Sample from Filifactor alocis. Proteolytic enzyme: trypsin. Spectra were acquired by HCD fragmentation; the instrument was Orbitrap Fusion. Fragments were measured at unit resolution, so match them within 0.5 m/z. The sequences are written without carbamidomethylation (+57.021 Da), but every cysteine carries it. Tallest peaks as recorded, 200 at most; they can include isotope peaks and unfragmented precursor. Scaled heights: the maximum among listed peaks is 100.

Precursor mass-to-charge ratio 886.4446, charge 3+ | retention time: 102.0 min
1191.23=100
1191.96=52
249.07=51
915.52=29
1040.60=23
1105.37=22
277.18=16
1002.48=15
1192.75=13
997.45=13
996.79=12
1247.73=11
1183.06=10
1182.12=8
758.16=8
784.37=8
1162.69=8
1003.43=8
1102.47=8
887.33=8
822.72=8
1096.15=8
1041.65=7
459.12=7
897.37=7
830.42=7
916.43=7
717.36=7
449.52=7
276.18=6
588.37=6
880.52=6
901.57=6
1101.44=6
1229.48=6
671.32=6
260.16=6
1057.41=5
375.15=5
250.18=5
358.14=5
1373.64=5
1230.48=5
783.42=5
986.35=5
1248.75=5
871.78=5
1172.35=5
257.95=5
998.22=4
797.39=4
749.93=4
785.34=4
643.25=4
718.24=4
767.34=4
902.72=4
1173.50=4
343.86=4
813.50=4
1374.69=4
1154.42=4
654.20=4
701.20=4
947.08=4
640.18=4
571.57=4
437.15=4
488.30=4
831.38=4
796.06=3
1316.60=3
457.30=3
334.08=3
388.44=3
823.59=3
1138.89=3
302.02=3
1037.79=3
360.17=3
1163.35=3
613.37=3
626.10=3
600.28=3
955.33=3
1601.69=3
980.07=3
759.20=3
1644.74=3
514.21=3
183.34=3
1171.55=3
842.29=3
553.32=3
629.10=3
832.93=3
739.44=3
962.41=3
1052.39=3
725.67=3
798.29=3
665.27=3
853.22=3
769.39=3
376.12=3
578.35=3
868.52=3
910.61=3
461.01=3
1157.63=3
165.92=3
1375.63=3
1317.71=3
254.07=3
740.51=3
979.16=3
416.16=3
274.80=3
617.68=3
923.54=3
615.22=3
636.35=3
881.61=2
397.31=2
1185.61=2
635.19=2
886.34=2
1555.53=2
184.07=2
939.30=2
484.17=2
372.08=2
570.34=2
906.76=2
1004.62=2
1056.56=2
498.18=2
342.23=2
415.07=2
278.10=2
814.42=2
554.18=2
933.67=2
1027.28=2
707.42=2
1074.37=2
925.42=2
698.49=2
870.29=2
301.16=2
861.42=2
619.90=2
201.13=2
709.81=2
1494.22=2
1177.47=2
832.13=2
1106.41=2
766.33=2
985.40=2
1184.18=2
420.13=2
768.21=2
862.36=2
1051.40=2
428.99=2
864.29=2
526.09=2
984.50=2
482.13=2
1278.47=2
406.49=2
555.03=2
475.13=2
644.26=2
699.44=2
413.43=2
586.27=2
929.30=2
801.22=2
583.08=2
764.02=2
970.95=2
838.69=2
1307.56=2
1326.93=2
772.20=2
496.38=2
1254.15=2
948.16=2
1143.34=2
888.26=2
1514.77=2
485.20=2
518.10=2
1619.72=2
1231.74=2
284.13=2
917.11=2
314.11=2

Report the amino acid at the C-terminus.
K, that is, lysine.

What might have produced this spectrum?
* YLGDESYWETTQEALRNILVEK (confidence 0.99)

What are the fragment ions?
276.18 = y2, 375.15 = y3, 488.30 = y4, 1514.77 = y13, 758.16 = y13(2+), 915.52 = y15(2+), 997.45 = y16(2+), 1040.60 = y17(2+), 1105.37 = y18(2+), 1162.69 = y19(2+), 1191.23 = y20(2+), 277.18 = b2, 334.08 = b3, 1191.96 = b20(2+), 1182.12 = y20-H2O(2+), 249.07 = a2